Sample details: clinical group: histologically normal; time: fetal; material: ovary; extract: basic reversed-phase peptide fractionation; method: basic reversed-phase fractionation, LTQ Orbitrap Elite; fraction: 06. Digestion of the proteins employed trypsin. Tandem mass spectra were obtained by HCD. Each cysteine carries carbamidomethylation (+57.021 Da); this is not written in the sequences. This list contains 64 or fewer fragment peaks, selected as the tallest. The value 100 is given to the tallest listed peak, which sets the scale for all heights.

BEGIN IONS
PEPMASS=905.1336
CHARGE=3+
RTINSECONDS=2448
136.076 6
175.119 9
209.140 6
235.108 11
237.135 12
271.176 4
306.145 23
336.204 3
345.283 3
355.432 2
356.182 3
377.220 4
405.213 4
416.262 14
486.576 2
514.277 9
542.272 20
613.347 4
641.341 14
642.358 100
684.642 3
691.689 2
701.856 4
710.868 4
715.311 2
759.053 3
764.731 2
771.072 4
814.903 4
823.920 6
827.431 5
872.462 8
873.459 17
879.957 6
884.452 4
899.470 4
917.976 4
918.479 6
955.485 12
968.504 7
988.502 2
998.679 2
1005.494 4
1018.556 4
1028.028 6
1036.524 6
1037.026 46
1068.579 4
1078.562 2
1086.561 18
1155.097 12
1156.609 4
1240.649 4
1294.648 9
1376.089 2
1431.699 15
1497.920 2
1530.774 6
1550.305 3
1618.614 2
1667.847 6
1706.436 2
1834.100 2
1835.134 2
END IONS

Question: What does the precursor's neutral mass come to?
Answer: 2712.379 Da, from (m/z − 1.00728) × 3.

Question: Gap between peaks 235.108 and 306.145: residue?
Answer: Gap of 71.037 observed, consistent with residue mass 71.037 for alanine (A).

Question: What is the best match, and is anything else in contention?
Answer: YAAVHVHTNAARQPELPTDPEGALR
Confidence: 0.99

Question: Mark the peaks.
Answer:
642.36: y6
1037.03: y19++
306.15: b3
542.27: b5
1086.56: y20++
416.26: y4
641.34: b6
237.14: int VH
955.49: y9
1155.10: y21++
235.11: b2
514.28: a5
175.12: y1
968.50: y18++
136.08: Y immonium
209.14: int VH-CO
1036.52: b19++
879.96: b16++
1028.03: y19-H2O++
918.48: y17++ 13C
613.35: a6
917.98: y17++
1068.58: y10
405.21: b4
701.86: b13-NH3++
271.18: y2-NH3
377.22: a4
814.90: b15-NH3++
336.20: int VHV

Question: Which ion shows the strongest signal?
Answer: Ion y6 is the peak at m/z 642.358: the last 6 residues (PEGALR), charge 1+.